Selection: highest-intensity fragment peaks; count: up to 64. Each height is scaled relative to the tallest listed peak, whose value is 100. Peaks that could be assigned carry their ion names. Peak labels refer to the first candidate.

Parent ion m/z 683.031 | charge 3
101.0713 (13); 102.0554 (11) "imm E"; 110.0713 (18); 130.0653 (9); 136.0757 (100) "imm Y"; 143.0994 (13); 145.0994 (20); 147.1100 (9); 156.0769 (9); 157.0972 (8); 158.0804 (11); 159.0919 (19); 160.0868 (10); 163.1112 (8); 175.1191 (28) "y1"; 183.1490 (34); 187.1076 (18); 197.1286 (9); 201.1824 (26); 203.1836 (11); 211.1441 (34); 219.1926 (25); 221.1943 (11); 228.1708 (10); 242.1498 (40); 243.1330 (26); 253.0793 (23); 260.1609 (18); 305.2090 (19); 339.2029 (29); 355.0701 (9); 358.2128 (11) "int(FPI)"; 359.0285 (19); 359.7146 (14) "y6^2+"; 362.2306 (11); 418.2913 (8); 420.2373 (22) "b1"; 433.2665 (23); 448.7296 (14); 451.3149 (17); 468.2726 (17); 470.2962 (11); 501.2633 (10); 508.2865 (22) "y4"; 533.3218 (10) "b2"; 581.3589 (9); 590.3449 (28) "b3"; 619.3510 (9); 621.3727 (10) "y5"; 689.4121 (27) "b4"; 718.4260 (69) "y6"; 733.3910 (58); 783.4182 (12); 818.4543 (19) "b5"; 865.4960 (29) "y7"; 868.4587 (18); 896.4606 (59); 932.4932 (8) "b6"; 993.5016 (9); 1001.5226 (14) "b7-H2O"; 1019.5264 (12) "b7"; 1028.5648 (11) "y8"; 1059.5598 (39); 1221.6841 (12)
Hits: {"(+304.21)-DLGVENSYFPIFVSR": "almost certain"}
Modified residues: an iTRAQ 8-plex tag on the N-terminus; Molecular formula: C88[13C]7H143N22[15N]O27; Matched intensity: 35%; Taxon: Penaeus vannamei; Neutral mass: 2046.071 Da

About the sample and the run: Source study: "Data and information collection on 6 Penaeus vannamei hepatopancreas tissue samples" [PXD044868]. The sample was sourced from Penaeus vannamei. Conditions of this sample: material: hepatopancreas; treatment: white spot syndrome virus infection; time: 12 h post infection. Cleavage enzyme: trypsin. Spectra were acquired on Q Exactive HF.